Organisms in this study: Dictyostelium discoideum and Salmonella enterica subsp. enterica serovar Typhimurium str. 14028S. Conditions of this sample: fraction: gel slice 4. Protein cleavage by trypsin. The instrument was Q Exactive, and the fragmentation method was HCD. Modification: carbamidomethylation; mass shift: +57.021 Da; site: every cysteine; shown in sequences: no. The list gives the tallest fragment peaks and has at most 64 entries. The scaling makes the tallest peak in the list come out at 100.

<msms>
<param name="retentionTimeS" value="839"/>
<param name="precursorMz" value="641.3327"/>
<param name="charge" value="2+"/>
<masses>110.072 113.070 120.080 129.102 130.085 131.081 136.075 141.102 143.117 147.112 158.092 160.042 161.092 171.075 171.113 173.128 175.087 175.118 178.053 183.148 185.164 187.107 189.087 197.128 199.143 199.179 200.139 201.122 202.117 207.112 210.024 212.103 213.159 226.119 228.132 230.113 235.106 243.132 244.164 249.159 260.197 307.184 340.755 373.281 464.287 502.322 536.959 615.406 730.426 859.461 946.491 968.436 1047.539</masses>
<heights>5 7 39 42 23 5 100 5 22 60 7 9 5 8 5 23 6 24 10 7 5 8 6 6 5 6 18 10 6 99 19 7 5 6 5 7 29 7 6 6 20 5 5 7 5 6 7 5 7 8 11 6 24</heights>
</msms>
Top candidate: AYTSEN[Deamidated]IELLK
Probability correct: 99%
Competing matches: none close
Modifications: deamidation on N6
Calculated mass: 1280.6500 Da
Precursor error: +0.7 ppm
Matched intensity: 59%
Protein match: formate--tetrahydrofolate ligase (fthS, Q54G53)
Location: 423-433
Protein's organism: Dictyostelium discoideum
Order not shown by the fragments: A1-Y2
Ion assignments: 147.112 y1 | 260.197 y2 | 373.281 y3 | 502.322 y4 | 615.406 y5 | 730.426 y6 | 859.461 y7 | 946.491 y8 | 1047.539 y9 | 235.106 b2 | 129.102 y1-H2O | 130.085 y1-NH3 | 207.112 a2 | 161.092 int(TS-CO) | 171.075 int(TS-H2O) | 189.087 int(TS) | 243.132 int(IE) | 136.075 Imm-Y